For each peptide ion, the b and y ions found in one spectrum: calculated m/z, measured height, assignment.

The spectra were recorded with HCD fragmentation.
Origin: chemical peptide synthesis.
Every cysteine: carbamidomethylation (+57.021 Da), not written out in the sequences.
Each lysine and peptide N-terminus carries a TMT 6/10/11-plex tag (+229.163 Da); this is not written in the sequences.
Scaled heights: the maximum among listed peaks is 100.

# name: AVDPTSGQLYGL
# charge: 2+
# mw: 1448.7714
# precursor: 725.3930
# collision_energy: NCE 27
mz|abundance|Ion
132.102|4|y1
189.123|9|y2
352.187|53|y3
400.276|10|b2
465.271|10|y4
515.303|45|b3
612.355|3|b4
713.403|66|b5
800.435|25|b6
857.457|14|b7
935.483|3|y9
985.515|100|b8
1098.599|84|b9
1261.663|3|b10
1318.684|3|b11
$$$$

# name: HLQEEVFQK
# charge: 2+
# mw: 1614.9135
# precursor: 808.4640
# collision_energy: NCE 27
mz|abundance|Ion
367.229|100|b1
376.276|55|y1
480.313|63|b2
504.334|33|y2
608.372|32|b3
651.403|51|y3
737.414|30|b4
750.471|35|y4
866.457|27|b5
879.514|28|y5
965.525|25|b6
1008.556|24|y6
1112.594|14|b7
1136.615|39|y7
1240.652|14|b8
1249.699|39|y8
$$$$

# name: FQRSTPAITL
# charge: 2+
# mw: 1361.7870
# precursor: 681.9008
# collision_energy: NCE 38
mz|abundance|Ion
132.102|9|y1
233.150|47|y2
346.234|2|y3
377.239|7|b1
425.243|12|b5(2+)
473.769|6|b6(2+)
505.297|4|b2
509.288|100|b7(2+)
514.324|5|y5
565.830|61|b8(2+)
616.353|33|b9(2+)
661.398|3|b3
748.430|2|b4
849.478|5|b5
858.504|1|y8
946.531|1|b6
986.563|4|y9
1017.568|20|b7
1130.652|9|b8
$$$$

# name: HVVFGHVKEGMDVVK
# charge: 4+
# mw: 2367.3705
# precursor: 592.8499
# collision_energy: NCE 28
mz|abundance|Ion
233.652|4|b2(2+)
238.176|2|y2(2+)
283.187|7|b3(2+)
356.721|3|b4(2+)
367.229|28|b1
376.276|60|y1
385.232|4|b5(2+)
439.254|2|y6(2+)
453.761|57|b6(2+)
454.952|30|b8(3+)
466.298|42|b2
475.344|64|y2
497.966|27|b9(3+)
503.295|15|b7(2+)
516.973|37|b10(3+)
533.981|22|y10(3+)
552.988|6|y11(3+)
560.653|15|b11(3+)
565.366|35|b3
574.413|33|y3
598.996|100|b12(3+)
602.011|8|y12(3+)
632.018|19|b13(3+)
635.034|2|y13(3+)
665.041|4|b14(3+)
668.057|2|y14(3+)
681.924|7|b8(2+)
682.405|89|y8(2+)
689.440|31|y4
712.434|19|b4
731.939|66|y9(2+)
746.445|3|b9(2+)
769.456|59|b5
774.956|3|b10(2+)
800.468|14|y10(2+)
820.480|12|y5
828.979|22|y11(2+)
840.476|3|b11(2+)
877.501|20|y6
897.990|16|b12(2+)
902.513|17|y12(2+)
906.515|5|b6
947.524|4|b13(2+)
952.047|4|y13(2+)
1005.583|2|b7
1006.544|13|y7
$$$$

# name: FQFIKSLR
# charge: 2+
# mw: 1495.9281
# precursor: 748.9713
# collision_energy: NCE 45
mz|abundance|Ion
175.119|78|y1
288.203|13|y2
366.750|2|y4(2+)
375.235|14|y3
377.239|70|b1
505.297|100|b2
561.857|7|b5(2+)
605.373|5|b6(2+)
652.366|83|b3
661.915|2|b7(2+)
732.493|11|y4
765.450|44|b4
845.577|10|y5
992.645|16|y6
1120.704|17|y7
1122.708|5|b5
1209.740|2|b6
$$$$

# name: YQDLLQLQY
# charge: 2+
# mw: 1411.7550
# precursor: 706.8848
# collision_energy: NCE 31
mz|abundance|Ion
182.081|5|y1
310.140|8|y2
393.234|3|b1
423.224|4|y3
521.292|4|b2
636.319|45|b3
749.403|94|b4
862.487|74|b5
990.546|100|b6
1103.630|21|b7
$$$$

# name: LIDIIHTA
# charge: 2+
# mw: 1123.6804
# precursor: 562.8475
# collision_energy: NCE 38
mz|abundance|Ion
191.103|8|y2
328.162|17|y3
343.254|12|b1
456.338|7|b2
467.800|9|b6(2+)
518.324|8|b7(2+)
571.365|100|b3
684.449|80|b4
797.533|54|b5
$$$$

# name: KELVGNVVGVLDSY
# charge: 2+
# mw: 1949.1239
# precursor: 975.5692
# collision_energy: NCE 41
mz|abundance|Ion
182.081|15|y1
269.113|18|y2
587.428|15|b1
599.882|100|b7(2+)
649.416|27|b8(2+)
677.927|36|b9(2+)
716.471|21|b2
829.555|15|b3
928.623|9|b4
985.645|6|b5
1099.688|30|b6
1198.756|6|b7
$$$$

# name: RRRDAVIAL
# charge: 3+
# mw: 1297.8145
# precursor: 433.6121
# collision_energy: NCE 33
mz|abundance|Ion
132.102|90|y1
203.139|50|y2
271.690|3|b2(2+)
316.223|5|y3
349.740|42|b3(2+)
386.271|3|b1
407.254|16|b4(2+)
442.772|25|b5(2+)
457.283|9|y8(2+)
492.307|100|b6(2+)
542.372|6|b2
548.849|92|b7(2+)
584.367|93|b8(2+)
$$$$

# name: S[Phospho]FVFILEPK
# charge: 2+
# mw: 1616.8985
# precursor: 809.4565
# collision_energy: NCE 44
mz|abundance|Ion
376.276|24|y1
397.169|12|b1
473.328|100|y2
602.371|10|y3
643.305|6|b3
715.455|9|y4
790.374|5|b4
828.539|3|y5
903.458|3|b5
975.608|4|y6
1074.676|1|y7
$$$$

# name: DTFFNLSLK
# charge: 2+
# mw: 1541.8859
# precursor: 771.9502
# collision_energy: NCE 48
mz|abundance|Ion
345.197|100|b1
376.276|47|y1
446.245|74|b2
489.360|17|y2
576.392|16|y3
593.313|40|b3
689.476|4|y4
740.382|21|b4
803.519|3|y5
854.425|17|b5
967.509|3|b6
$$$$